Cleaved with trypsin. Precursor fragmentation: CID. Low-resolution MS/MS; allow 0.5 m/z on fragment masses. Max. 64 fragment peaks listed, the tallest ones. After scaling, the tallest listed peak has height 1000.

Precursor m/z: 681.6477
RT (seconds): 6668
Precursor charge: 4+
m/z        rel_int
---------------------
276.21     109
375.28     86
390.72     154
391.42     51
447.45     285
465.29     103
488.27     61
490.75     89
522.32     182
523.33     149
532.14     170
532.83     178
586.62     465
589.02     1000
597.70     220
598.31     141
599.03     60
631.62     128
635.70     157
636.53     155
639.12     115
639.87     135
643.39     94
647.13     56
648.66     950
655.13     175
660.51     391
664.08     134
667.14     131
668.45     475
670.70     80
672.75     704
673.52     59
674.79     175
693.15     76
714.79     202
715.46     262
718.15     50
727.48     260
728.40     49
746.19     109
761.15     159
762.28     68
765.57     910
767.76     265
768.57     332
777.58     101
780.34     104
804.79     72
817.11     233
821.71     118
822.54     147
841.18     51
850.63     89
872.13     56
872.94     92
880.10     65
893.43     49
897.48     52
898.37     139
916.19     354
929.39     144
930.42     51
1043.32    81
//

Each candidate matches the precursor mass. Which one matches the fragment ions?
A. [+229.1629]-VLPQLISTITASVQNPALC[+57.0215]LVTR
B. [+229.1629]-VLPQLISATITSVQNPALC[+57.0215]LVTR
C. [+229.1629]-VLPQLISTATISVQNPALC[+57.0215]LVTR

[+229.1629]-VLPQLISTITASVQNPALC[+57.0215]LVTR, option A.

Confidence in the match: 99%
Ion assignments:
y2: 276.21
y3: 375.28
y4: 488.27
y8: 929.39
y8^2+: 465.29
y10^2+: 586.62
y11^2+: 635.70
y13^2+: 714.79
y14^2+: 765.57
y16^2+: 872.94
y17^2+: 916.19
b5: 780.34
b6: 893.43
b12^2+: 727.48
b14^2+: 841.18
b15^2+: 898.37
y9^2+ or b3-NH3: 522.32
b10^2+ or y5: 648.66
y8 isotope: 930.42